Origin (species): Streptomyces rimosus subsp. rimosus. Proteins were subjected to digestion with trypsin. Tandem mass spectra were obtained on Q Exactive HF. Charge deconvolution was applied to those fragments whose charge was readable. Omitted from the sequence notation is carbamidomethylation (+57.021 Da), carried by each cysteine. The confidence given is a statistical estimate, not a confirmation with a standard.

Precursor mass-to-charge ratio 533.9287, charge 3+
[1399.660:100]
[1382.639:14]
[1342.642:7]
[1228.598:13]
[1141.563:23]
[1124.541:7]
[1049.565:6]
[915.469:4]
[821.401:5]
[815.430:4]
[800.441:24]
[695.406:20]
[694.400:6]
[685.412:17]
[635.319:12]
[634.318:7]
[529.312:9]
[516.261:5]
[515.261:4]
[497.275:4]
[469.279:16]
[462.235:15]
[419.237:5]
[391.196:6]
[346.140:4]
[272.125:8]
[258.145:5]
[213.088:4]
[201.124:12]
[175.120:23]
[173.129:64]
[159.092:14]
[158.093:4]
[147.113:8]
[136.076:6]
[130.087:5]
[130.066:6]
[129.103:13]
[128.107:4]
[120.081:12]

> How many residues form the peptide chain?
Peptide length = 15 residues.

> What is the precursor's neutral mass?
The value is 1598.764 Da, the product of (m/z − 1.00728) and 3.

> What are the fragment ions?
175.120,y1
529.312,y5
685.412,y6
800.441,y7
915.469,y8
1141.563,y10
1228.598,y11
1342.642,y12
1399.660,y13
201.124,b2
258.145,b3
158.093,y1-NH3
1124.541,y10-NH3
1382.639,y13-NH3
173.129,a2

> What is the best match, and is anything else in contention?
SIGNSPEDDRPSIGR, probability 99%

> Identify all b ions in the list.
b2 and b3.

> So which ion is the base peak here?
The peak at m/z 1399.660 is y13: the last 13 residues (GNSPEDDRPSIGR), charge 1+.